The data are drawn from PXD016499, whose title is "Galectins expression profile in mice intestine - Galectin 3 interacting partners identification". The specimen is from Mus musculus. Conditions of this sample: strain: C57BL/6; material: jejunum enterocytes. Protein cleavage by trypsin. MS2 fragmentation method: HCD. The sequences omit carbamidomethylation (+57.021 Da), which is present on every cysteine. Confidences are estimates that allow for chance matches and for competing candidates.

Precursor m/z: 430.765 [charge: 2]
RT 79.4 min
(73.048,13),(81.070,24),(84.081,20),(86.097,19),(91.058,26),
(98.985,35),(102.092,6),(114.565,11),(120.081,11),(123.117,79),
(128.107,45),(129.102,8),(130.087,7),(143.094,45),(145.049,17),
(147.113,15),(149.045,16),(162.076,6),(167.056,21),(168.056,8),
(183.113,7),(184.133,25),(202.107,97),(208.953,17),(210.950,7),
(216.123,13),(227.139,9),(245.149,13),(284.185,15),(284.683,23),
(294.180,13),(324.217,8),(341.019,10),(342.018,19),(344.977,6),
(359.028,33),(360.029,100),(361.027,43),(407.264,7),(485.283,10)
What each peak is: immonium K-NH3 = 84.081, immonium L/I = 86.097, immonium F = 120.081, a1 = 128.107, y1-H2O = 129.102, y1-NH3 = 130.087, y1 = 147.113, y2 = 294.180, y3 = 407.264
Candidate peptides:
- (ac)-LNAILFK (40%)